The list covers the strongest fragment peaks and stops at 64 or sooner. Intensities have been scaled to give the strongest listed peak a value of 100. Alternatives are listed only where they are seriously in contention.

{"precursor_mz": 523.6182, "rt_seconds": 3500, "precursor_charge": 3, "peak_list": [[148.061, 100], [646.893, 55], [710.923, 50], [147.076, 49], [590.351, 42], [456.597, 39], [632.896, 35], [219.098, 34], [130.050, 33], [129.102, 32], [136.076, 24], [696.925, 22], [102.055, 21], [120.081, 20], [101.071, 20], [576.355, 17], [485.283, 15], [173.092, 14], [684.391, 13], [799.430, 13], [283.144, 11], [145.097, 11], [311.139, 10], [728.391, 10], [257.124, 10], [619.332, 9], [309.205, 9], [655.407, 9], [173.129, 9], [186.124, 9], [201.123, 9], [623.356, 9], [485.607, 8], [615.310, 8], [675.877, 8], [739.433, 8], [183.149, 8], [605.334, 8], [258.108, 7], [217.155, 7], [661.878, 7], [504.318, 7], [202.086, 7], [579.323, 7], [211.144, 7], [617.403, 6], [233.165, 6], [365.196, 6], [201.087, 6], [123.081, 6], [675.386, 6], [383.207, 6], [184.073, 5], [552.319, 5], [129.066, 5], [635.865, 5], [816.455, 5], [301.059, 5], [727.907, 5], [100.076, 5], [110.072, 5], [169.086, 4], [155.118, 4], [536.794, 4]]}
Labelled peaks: imm Q 101.071, imm E 102.055, imm F 120.081, y1-H2O 130.050, imm Y 136.076, a2 145.097, y1 148.061, b2 173.092, y2-H2O 201.087, y2 219.098, b10-H2O^2+ 536.794, internal-KYFL 552.319, b6 615.310, b11^2+ 619.332, b12^2+ 675.877, b7 728.391, b8 799.430
Candidate: ATGKQELAKYFLAE
How sure: 99%
Modifications: none
Chemical formula: C72H113N17O22
Theoretical neutral mass: 1567.8246 Da
Error: +5.2 ppm
Cleavages seen: 7 of 13
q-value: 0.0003
Protein: Somatostatin (Sst, P60041)
Location: 42-55
Order taken from the database: A1-T2, G3-E6, K9-F11

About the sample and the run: In terms of species, the sample is from Mus musculus. Conditions of this sample: material: brain; strain: C57BL/KS; genotype: Lepr db/+; health: lean control; time: age 15 weeks. Protease treatment was omitted before the peptides were measured. Fragmentation used: HCD.